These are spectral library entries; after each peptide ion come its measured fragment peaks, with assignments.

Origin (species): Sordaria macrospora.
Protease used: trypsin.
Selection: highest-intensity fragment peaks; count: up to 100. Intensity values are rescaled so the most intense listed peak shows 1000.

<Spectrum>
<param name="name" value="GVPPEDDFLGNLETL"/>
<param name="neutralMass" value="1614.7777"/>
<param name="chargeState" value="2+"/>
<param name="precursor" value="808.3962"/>
<mass>115.085 120.081 126.457 126.474 129.102 132.102 136.076 157.098 159.092 167.081 172.072 183.149 185.092 187.144 195.078 203.104 211.144 213.088 215.139 226.118 228.135 231.098 233.149 240.134 243.133 257.160 280.165 281.124 285.155 298.177 312.194 324.155 326.171 344.181 369.179 397.169 398.240 414.197 424.216 439.182 457.160 457.267 496.210 497.236 498.221 507.297 510.256 515.244 536.200 549.758 554.209 586.353 604.241 628.325 633.277 647.283 655.267 656.291 664.799 673.280 681.353 683.266 688.421 701.275 712.827 717.313 718.290 721.344 786.365 796.353 814.361 829.358 853.376 857.356 871.372 888.405 897.984 912.508 940.409 942.446 957.435 961.543 968.402 970.446 985.427 986.414 1001.452 1027.474 1070.509 1080.501 1081.490 1098.502 1124.486 1141.502 1171.690 1210.517 1227.548 1254.580 1383.623 1459.688</mass>
<relInt>72 99 20 25 133 304 30 33 20 39 93 75 32 138 32 21 48 119 211 185 23 58 1000 107 150 22 22 42 141 23 29 186 188 188 31 26 24 40 20 275 31 72 22 24 56 22 28 35 39 131 367 27 22 77 24 31 32 121 52 43 53 48 29 263 37 27 34 144 144 111 469 29 48 68 214 56 32 38 52 77 37 91 154 174 608 51 44 78 103 37 93 360 59 190 303 46 263 100 61 30</relInt>
<label>"" "Imm-F" "" "" "a2" "y1" "" "b2" "" "" "" "" "" "" "" "" "" "" "y2-H2O" "" "" "" "y2" "" "" "" "" "" "int(LGN)" "" "" "int(PPE)" "" "y3-H2O" "" "" "int(LGNL)" "int(GNLE)" "" "int(PPED)" "" "y4-H2O" "" "" "" "" "" "" "" "" "int(PPEDD)" "" "" "y6-H2O" "" "" "" "" "" "" "" "" "" "int(PPEDDF)" "" "" "" "" "" "" "" "" "" "b8" "" "" "" "" "" "a9" "" "" "" "b9" "" "" "" "b10" "" "" "" "" "b11-NH3" "b11" "" "" "" "b12" "b13" "y13"</label>
</Spectrum>
Match confidence: near certain

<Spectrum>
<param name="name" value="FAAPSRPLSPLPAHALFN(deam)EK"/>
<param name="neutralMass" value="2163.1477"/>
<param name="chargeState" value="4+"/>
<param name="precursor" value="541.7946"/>
<mass>157.096 169.097 175.120 183.149 185.092 191.118 196.697 199.180 201.124 209.103 211.144 219.113 222.123 227.175 240.134 245.129 258.145 263.105 276.155 278.161 280.168 290.150 298.177 301.806 304.179 306.156 308.136 310.677 322.186 341.194 355.203 372.707 376.187 377.193 391.182 412.232 421.215 424.753 430.720 447.223 462.283 490.278 505.248 514.768 538.251 551.327 563.330 584.281 598.852 609.348 620.350 626.009 637.345 638.361 647.346 648.863 649.688 651.336 684.378 691.393 707.421 709.404 713.318 717.406 722.371 735.412 744.407 751.443 752.366 762.422 780.434 781.425 800.939 806.453 820.508 835.949 836.458 848.497 857.483 859.429 881.410 891.538 919.533 927.505 930.465 938.507 962.560 988.581 990.573 1016.587 1027.522 1059.627 1087.626 1153.644 1158.661 1224.683 1237.661 1295.716 1337.774 1599.867</mass>
<relInt>14 63 13 120 25 978 45 79 26 87 86 1000 20 124 81 35 533 14 508 31 16 97 16 69 15 66 52 16 23 44 13 61 15 117 57 35 13 37 14 15 15 85 14 53 90 38 20 153 28 13 190 22 71 388 33 14 35 212 17 130 36 260 13 32 352 173 220 16 198 56 73 22 41 98 223 21 60 381 53 476 94 260 349 15 165 48 72 54 186 150 978 75 157 69 87 161 17 119 37 129</relInt>
<label>"int(PS-CO)" "int(AP)" "" "int(PL-CO)" "int(PS)" "a2" "" "" "int(LS)" "int(AH)" "int(PL)" "b2" "" "" "int(AAP)" "" "y2-H2O" "int(FN(deam))" "y2" "" "" "b3" "int(PLS)" "" "" "int(PAH)" "" "" "int(HAL)" "int(PSR)" "" "" "int(LFN(deam))" "int(PAHA)" "y3" "int(APSR)" "y7-H2O 2+" "" "" "int(ALFN(deam))" "" "int(PAHAL)" "" "" "y4" "int(PSRPL)" "" "" "" "" "" "" "int(PAHALF)" "int(PSRPLS)" "" "" "" "y5" "" "" "" "" "" "" "y6" "" "" "" "" "" "" "" "" "" "" "" "" "" "" "y7" "" "" "" "b9" "y8" "" "" "" "" "" "y9" "" "" "" "" "" "y11" "" "" ""</label>
</Spectrum>
Match confidence: near certain

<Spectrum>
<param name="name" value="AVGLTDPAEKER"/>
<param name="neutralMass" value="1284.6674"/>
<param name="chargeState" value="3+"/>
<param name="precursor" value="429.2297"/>
<mass>129.102 136.076 141.102 143.118 169.097 171.076 171.113 175.119 185.092 189.087 199.072 217.081 227.139 240.097 254.149 272.160 301.785 304.159 313.222 359.028 365.198 369.177 386.747 387.188 422.712 423.235 432.258 455.259 464.230 467.225 473.235 478.225 479.778 496.239 515.299 529.780 549.284 561.299 632.336 712.361 729.389 844.412 886.512 945.462 1115.569</mass>
<relInt>21 18 20 1000 27 16 388 85 11 27 21 54 12 17 39 50 13 34 17 47 592 33 25 31 53 33 60 64 11 24 92 11 18 25 39 27 45 78 114 30 878 151 13 183 296</relInt>
<label>"" "" "int(PA-CO)" "a2" "int(PA)" "" "b2" "y1" "" "int(TD-CO)" "int(TD-H2O)" "int(TD)" "" "" "int(GLT-H2O)" "int(GLT)" "" "y2" "" "" "y6 2+" "int(EKE-H2O)" "" "int(EKE)" "y7 2+" "" "y3" "" "y8-H2O 2+" "" "y8 2+" "" "" "" "" "y9 2+" "y10-H2O 2+" "y4" "y5" "y6-NH3" "y6" "y7" "" "y8" "y10"</label>
</Spectrum>
Match confidence: near certain